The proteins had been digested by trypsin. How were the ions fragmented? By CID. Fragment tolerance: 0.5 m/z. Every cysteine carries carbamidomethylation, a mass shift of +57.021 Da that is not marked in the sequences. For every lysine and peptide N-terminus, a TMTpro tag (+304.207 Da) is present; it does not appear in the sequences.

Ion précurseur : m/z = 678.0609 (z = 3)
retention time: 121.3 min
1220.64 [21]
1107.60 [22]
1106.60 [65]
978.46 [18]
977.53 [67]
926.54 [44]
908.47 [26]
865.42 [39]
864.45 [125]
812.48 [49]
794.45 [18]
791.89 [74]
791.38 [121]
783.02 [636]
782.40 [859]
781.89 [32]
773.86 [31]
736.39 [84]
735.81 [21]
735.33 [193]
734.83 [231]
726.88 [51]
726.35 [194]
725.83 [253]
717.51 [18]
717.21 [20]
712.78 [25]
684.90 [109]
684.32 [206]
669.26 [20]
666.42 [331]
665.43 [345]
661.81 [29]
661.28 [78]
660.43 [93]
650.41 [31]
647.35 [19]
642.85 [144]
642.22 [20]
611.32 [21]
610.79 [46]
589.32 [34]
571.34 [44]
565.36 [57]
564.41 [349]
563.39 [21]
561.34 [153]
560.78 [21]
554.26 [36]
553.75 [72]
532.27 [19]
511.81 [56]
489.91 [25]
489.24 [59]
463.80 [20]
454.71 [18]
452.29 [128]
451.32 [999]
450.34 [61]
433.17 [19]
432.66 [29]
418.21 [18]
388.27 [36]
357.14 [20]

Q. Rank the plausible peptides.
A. LNGFQLENFTLK
Confidence in the match: 0.99

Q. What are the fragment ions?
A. 451.32 (y1); 452.29 (y1 isotope); 489.24 (b6++); 553.75 (b7++); 561.34 (a3); 564.41 (y2); 565.36 (y2 isotope); 571.34 (b3-H2O); 589.32 (b3); 610.79 (b8++); 665.43 (y3); 684.32 (b9++); 725.83 (b10-H2O++); 734.83 (b10++); 782.40 (b11-H2O++); 791.38 (b11++); 812.48 (y4); 864.45 (b5); 865.42 (b5 isotope); 908.47 (y5-H2O); 926.54 (y5); 977.53 (b6); 978.46 (b6 isotope); 1106.60 (b7); 1107.60 (b7 isotope); 1220.64 (b8)